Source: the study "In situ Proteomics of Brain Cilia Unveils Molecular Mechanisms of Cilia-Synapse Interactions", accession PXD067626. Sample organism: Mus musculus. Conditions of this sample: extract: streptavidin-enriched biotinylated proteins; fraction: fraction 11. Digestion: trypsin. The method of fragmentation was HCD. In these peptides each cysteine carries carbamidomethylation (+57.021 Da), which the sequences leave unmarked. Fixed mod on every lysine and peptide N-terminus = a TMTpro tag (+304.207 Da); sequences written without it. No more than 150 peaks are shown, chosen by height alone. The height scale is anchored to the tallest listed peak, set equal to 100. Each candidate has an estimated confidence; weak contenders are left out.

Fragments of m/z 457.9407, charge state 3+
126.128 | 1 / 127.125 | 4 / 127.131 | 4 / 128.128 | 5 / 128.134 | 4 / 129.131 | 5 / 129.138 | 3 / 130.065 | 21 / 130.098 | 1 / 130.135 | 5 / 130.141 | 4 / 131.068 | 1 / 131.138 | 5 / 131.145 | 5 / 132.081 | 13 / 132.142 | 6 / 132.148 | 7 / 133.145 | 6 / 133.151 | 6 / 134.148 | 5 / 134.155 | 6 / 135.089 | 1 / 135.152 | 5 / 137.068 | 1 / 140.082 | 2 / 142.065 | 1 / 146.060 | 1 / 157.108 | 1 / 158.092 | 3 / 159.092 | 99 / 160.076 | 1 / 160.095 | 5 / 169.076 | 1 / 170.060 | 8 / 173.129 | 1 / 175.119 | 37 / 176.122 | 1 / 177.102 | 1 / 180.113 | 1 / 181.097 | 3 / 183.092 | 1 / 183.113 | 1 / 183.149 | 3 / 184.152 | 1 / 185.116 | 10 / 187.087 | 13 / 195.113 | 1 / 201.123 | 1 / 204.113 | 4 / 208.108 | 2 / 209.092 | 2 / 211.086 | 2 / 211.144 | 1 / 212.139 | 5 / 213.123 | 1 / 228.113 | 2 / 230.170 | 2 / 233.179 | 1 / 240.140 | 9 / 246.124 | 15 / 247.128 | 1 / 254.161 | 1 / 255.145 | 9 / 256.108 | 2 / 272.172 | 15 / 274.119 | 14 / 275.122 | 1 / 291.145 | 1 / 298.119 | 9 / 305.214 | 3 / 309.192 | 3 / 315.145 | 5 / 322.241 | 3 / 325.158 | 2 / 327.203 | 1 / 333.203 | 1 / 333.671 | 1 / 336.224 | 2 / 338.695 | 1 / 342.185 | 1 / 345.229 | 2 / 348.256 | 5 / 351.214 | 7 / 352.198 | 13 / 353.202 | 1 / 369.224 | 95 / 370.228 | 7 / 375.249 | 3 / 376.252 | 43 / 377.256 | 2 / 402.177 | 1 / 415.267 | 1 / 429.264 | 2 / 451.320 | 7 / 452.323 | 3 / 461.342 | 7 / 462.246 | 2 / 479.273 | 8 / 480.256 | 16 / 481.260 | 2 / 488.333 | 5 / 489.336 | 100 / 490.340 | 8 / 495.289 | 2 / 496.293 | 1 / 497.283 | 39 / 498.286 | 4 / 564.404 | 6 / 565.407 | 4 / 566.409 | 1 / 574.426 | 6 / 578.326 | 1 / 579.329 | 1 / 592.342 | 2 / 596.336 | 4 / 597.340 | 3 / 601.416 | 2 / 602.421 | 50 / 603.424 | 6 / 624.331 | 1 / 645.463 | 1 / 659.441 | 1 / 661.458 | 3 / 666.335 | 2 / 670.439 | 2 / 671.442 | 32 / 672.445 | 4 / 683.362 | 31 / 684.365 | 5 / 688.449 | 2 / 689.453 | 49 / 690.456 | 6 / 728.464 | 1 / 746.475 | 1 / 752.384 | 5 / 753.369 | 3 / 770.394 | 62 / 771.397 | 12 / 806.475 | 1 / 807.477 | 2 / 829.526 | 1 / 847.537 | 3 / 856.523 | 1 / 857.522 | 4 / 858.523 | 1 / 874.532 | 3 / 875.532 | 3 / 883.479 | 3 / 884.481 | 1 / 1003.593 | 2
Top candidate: ALISWQPPR (99%)
Chemical formula: C58[13C]7H103N15[15N]2O15 | Bonds covered: 8 of 8 | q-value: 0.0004 | Protein match: Tenascin-R (Tnr, Q8BYI9) | Protein positions: 1057-1065 | Organism: Mus musculus | Measured neutral mass: 1370.800 Da | Peptide ends: one end was not made by the enzyme | Residues whose order the peaks leave open: none
Peak identities:
126.128: tag reporter
127.125: tag reporter
127.131: tag reporter
128.128: tag reporter
128.134: tag reporter
129.131: tag reporter
129.138: tag reporter
130.135: tag reporter
130.141: tag reporter
131.138: tag reporter
131.145: tag reporter
132.142: tag reporter
132.148: tag reporter
133.145: tag reporter
133.151: tag reporter
134.148: tag reporter
134.155: tag reporter
135.152: tag reporter
157.108: y1-H2O
158.092: y1-NH3
159.092: Imm-W
160.095: Imm-W+i
173.129: internal-IS-CO
175.119: y1
176.122: y1+i
183.113: internal-IS-H2O
185.116: y3^2
195.113: internal-PP
201.123: internal-IS
246.124: internal-SW-CO
247.128: internal-SW-CO+i
254.161: y2-H2O
255.145: y2-NH3
256.108: internal-SW-H2O
272.172: y2
274.119: internal-SW
275.122: internal-SW+i
305.214: tag ion
315.145: internal-WQ
333.671: y5-NH3^2
342.185: y5^2
348.256: a1
351.214: y3-H2O
352.198: y3-NH3
353.202: y3-NH3+i
369.224: y3
370.228: y3+i
376.252: b1
377.256: b1+i
402.177: internal-SWQ
461.342: a2
479.273: y4-H2O
480.256: y4-NH3
481.260: y4-NH3+i
489.336: b2
490.340: b2+i
497.283: y4
498.286: y4+i
574.426: a3
602.421: b3
603.424: b3+i
661.458: a4
666.335: y5-NH3
671.442: b4-H2O
672.445: b4-H2O+i
683.362: y5
684.365: y5+i
689.453: b4
690.456: b4+i
752.384: y6-H2O
753.369: y6-NH3
770.394: y6
771.397: y6+i
847.537: a5
857.522: b5-H2O
858.523: b5-H2O+i
875.532: b5
883.479: y7
884.481: y7+i
1003.593: b6